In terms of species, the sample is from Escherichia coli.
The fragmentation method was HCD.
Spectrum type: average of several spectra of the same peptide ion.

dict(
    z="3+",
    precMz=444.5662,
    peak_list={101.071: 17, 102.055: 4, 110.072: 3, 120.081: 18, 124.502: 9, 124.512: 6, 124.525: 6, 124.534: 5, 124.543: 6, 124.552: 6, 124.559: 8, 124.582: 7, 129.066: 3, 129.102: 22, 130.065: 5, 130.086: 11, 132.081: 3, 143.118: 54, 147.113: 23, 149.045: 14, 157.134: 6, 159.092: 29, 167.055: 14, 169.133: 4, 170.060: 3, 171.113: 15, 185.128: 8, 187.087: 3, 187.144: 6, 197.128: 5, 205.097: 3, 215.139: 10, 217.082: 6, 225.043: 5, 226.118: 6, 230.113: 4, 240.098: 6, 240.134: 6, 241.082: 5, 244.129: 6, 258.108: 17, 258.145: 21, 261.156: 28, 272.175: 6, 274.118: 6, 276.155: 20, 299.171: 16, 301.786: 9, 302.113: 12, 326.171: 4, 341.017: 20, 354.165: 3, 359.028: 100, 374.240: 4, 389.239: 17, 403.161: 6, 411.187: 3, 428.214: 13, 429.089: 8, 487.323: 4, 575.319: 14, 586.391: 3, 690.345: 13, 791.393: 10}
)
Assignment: GLQEITDWIEK - firm
Modifications: none; Elemental formula: C60H94N14O20; Matched intensity: 42%; Order not shown by the fragments: G1-L2
Peak labels:
y1: 147.11
y2: 276.16
y3: 389.24
y4: 575.32
y5: 690.35
y6: 791.39
b2: 171.11
b3: 299.17
b4: 428.21
y1-H2O: 129.10
y1-NH3: 130.09
y2-H2O: 258.15
b4-NH3: 411.19
a2: 143.12
int(TDW): 403.16
Q immonium: 101.07
E immonium: 102.06
W immonium: 159.09